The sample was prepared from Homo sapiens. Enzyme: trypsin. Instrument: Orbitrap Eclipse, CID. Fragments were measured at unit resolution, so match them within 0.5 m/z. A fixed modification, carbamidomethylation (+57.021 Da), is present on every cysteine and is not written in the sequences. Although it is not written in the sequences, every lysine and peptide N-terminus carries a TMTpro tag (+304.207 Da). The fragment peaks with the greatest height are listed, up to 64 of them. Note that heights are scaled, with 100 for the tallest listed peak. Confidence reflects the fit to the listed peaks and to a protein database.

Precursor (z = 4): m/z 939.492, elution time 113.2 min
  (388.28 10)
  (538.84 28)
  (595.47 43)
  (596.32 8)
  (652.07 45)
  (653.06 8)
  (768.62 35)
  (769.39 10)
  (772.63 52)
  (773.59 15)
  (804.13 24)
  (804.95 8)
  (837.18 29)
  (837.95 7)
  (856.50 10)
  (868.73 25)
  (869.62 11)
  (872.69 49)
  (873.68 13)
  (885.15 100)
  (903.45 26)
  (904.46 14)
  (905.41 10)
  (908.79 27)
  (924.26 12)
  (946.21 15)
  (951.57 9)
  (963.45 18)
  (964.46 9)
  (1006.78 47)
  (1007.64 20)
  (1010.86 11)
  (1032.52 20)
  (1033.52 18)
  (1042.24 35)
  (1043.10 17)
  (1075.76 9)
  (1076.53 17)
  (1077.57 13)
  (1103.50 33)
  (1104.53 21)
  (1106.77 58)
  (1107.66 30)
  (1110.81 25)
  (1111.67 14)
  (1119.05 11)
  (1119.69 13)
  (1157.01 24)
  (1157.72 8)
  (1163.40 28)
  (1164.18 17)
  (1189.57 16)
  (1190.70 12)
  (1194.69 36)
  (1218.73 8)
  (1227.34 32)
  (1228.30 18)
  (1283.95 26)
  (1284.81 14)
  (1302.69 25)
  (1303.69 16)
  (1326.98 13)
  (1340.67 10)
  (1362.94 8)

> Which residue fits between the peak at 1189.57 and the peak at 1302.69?
The gap amounts to 113.12; the matching residue is leucine or isoleucine (L/I) at residue mass 113.08.

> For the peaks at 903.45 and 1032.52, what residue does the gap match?
The gap equals 129.07 and corresponds to glutamate (E), which has a residue mass of 129.04.

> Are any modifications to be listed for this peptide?
No.

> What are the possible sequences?
DLEDADLLIQLEAFEEAKAEDEEELLR
Conf.: high, 99%
Next best: none

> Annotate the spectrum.
b(8)^2 595.47
b(9)^2 652.07
y(10)^2 768.62
b(11)^2 772.63
y(11)^2 804.13
y(12)^2 868.73
b(13)^2 872.69
y(7) 903.45
y(7) M+1 904.46
b(14)^2 946.21
b(6) 963.45
b(6) M+1 964.46
y(14)^2 1006.78
b(15)^2 1010.86
y(8) 1032.52
y(15)^2 1042.24
b(7) 1076.53
b(7) M+1 1077.57
y(9) 1103.50
y(9) M+1 1104.53
y(16)^2 1106.77
b(17)^2 1110.81
y(17)^2 1163.40
b(8) 1189.57
b(8) M+1 1190.70
y(18)^2 1227.34
y(19)^2 1283.95
b(9) 1302.69
b(9) M+1 1303.69
b(18)^2 1326.98
y(20)^2 1340.67

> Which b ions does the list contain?
b6, b7, b8, b9, b11, b13, b14, b15, b17 and b18.

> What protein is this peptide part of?
Inverted formin-2 (INF2, Q27J81), residues 235 to 261.